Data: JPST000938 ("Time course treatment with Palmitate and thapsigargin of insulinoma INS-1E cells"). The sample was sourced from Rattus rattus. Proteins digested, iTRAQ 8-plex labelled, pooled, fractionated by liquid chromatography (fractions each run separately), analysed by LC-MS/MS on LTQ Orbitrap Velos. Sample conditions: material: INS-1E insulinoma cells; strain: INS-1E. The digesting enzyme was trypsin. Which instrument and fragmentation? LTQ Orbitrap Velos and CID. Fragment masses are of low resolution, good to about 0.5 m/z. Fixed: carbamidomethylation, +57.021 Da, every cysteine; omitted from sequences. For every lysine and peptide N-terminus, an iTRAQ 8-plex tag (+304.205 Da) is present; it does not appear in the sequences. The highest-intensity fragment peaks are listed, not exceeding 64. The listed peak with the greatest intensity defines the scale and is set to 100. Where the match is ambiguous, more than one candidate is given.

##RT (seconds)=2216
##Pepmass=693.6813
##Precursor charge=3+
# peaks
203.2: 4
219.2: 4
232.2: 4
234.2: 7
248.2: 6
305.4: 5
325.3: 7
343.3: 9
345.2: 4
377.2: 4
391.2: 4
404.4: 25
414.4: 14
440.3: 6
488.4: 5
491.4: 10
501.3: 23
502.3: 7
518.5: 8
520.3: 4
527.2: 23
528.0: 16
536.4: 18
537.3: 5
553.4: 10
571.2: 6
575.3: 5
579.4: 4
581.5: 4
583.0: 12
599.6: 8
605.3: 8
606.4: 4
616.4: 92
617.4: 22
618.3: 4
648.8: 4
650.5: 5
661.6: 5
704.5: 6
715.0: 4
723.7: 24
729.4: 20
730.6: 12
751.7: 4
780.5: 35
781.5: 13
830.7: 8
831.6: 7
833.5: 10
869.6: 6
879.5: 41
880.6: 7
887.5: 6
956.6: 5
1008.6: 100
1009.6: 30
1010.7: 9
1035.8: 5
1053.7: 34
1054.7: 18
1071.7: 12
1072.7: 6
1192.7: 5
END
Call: VSCEVEPSGTIDSPAAR
Probability correct: 0.99
Modifications: only the fixed ones
Calculated monoisotopic mass: 2078.0257 Da
Share of listed intensity explained: 65%
Protein: RAB2, member RAS oncogene family-like (Ralgdsl2, A0ABZ3NN63)
Measured neutral mass: 2078.022 Da
Fragment ions: 414.4 = y4 | 501.3 = y5 | 616.4 = y6 | 729.4 = y7 | 887.5 = y9 | 1071.7 = y11 | 536.4 = y11^2+ | 650.5 = y13^2+ | 715.0 = y14^2+ | 404.4 = b1 | 491.4 = b2 | 780.5 = b4 | 879.5 = b5 | 1008.6 = b6 | 553.4 = b7^2+ | 1192.7 = b8 | 833.5 = b13^2+ | 956.6 = y10-H2O | 723.7 = b11-H2O^2+ | 502.3 = y5 isotope | 617.4 = y6 isotope | 781.5 = b4 isotope | 880.6 = b5 isotope | 1009.6 = b6 isotope | 1072.7 = y11 isotope